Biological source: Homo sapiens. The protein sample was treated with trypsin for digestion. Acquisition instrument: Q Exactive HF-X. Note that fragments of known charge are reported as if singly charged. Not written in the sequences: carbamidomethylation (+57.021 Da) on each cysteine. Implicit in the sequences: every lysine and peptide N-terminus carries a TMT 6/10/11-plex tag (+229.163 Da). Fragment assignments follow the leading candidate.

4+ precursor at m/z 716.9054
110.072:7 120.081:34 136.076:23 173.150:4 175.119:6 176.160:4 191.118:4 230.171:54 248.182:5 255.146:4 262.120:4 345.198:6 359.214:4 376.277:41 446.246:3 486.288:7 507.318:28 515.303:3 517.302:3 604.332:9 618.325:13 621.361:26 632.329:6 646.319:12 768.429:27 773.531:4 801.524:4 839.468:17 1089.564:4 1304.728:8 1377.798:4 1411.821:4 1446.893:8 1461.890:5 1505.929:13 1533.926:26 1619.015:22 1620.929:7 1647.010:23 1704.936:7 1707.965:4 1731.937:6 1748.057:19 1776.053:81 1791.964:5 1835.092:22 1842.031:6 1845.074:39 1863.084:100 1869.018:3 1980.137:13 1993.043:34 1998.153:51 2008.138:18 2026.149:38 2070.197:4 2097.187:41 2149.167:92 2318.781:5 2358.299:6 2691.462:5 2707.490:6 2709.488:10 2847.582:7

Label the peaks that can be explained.
ion	m/z
b11	1863.08
b10	1776.05
whole tag	230.17
a12	1998.15
b13	2097.19
y1	376.28
b11-H2O	1845.07
b12	2026.15
imm. F	120.08
y2	507.32
y4	768.43
y3	621.36
b8	1533.93
imm. Y	136.08
b9	1647.01
a9	1619.02
a11	1835.09
a10	1748.06
b12-H2O	2008.14
y5	839.47
a8	1505.93
y3-NH3	604.33
b7	1446.89
b1	345.20
b15	2358.30
a3	773.53
FN internal	262.12
b3	801.52
y7	1089.56

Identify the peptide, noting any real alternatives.
DKVSSKNSLESYAFNMK (almost certain)

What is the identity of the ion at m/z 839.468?
mz=839.468; ion=y5; description=the last 5 residues (AFNMK), charge 1+

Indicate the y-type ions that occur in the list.
y1, y2, y3, y4, y5 and y7.

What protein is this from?
Heat shock cognate 71 kDa protein (HSPA8, P11142), residues 534 to 550.